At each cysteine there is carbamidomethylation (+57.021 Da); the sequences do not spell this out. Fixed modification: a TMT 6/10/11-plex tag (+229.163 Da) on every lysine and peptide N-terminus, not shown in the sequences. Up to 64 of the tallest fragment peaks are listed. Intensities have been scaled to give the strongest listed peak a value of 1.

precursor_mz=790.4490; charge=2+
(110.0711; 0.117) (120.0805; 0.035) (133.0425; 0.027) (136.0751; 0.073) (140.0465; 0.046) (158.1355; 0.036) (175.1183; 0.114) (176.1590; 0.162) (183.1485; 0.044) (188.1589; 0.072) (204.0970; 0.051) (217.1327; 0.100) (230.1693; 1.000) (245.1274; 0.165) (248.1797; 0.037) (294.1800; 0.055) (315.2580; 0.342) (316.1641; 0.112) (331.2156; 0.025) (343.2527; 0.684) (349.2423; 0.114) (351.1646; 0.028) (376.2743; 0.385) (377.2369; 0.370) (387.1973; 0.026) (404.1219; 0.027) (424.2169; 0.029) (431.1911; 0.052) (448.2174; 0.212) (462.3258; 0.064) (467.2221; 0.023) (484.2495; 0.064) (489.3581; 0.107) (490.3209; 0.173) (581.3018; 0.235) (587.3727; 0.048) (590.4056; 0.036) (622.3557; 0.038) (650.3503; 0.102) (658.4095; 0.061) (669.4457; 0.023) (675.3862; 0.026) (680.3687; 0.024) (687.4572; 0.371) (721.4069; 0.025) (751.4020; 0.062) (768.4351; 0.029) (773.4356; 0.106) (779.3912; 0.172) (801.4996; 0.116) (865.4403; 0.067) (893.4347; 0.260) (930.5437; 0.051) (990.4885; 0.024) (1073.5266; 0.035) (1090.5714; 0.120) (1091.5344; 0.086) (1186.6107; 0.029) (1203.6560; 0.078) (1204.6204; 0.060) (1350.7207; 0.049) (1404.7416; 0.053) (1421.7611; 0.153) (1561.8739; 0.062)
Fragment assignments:
120.0805 imm. F
133.0425 imm. C(cam)
230.1693 whole tag
349.2423 a1
376.2743 y1
377.2369 b1
404.1219 CEN internal
462.3258 a2
489.3581 y2
490.3209 b2
590.4056 y3
622.3557 a3
650.3503 b3
669.4457 y4-H2O
687.4572 y4
751.4020 a4
779.3912 b4
801.4996 y5
865.4403 a5
893.4347 b5
930.5437 y6
990.4885 b6
1073.5266 b7-H2O
1090.5714 y7
1091.5344 b7
1186.6107 b8-H2O
1203.6560 y8
1204.6204 b8
Likeliest peptide: FICENPTIK
Conf.: 99%
Competing matches: -
Modified residues: only the fixed ones
Chemical formula: C66[13C]8H120N14[15N]2O19S
Mass error: -0.7 ppm
Backbone bonds with an ion: 8 of 8
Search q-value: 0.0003
Protein match: methylmalonate-semialdehyde dehydrogenase (CoA acylating) (NEMVEDRAFT_v1g177644, A7RGP1)
Residues: 243-251
Taxon: Nematostella vectensis
Order not shown by the fragments: none

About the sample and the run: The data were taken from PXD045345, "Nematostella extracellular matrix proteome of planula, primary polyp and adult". This one is from Nematostella vectensis. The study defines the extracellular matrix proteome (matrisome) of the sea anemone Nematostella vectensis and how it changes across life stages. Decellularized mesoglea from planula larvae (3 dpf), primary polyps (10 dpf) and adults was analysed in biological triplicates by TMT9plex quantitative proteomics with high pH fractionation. Recorded for this sample: material: decellularized mesoglea (extracellular matrix). The proteins were cleaved with trypsin. Measurements were performed with Q Exactive as the instrument.